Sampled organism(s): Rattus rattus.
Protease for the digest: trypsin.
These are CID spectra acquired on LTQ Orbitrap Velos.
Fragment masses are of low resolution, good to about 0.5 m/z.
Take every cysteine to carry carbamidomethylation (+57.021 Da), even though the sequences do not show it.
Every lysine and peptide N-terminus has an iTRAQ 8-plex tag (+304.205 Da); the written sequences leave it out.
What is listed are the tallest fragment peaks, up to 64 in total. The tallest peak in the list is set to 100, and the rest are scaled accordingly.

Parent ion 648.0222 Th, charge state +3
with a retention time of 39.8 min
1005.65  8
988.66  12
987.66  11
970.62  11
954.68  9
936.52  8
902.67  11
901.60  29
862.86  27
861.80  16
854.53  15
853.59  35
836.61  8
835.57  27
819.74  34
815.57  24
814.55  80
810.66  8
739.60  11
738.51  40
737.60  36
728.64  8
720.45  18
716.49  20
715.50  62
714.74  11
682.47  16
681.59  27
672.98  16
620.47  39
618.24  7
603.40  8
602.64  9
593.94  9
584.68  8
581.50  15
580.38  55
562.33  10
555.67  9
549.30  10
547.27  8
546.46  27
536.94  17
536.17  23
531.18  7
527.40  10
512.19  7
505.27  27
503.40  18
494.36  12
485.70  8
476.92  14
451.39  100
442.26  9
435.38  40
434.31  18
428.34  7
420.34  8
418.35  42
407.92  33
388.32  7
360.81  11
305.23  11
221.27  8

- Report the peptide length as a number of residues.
  13 residues long.

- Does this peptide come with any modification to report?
  The answer is no.

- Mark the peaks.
  y1 +K	451.39
y2 +E	580.38
y3 +T	681.59
y4 +G	738.51
y5 +D	853.59
y6 +T	954.68
b1 +E	434.31
b2 +A	505.27
b4 +PI	715.50
b5 +V	814.55
b5(2+)	407.92
b6 +S	901.60
b7 +S	988.66
y4-18	720.45
y6-18	936.52
b7-18	970.62
b9-18(2+)	593.94
b11-18(2+)	672.98
b12-18(2+)	737.60
y2+i	581.50
y3+i	682.47
b4+i	716.49
y4+i	739.60
b5+i	815.57
y5+i	854.53
b6+i	902.67

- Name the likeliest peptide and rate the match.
  EAPIVSSTDGTEK
Confidence: 0.99
Not ruled out: none in contention

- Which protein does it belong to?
  Solute carrier family 25 member 33 (Slc25a33, B2RZ89, Rattus norvegicus), residues 216 to 228.

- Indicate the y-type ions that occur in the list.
  y1, y2, y3, y4, y5 and y6.

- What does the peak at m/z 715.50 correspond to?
  The peak at m/z 715.50 belongs to b4, i.e. the first 4 residues (EAPI), charge 1+.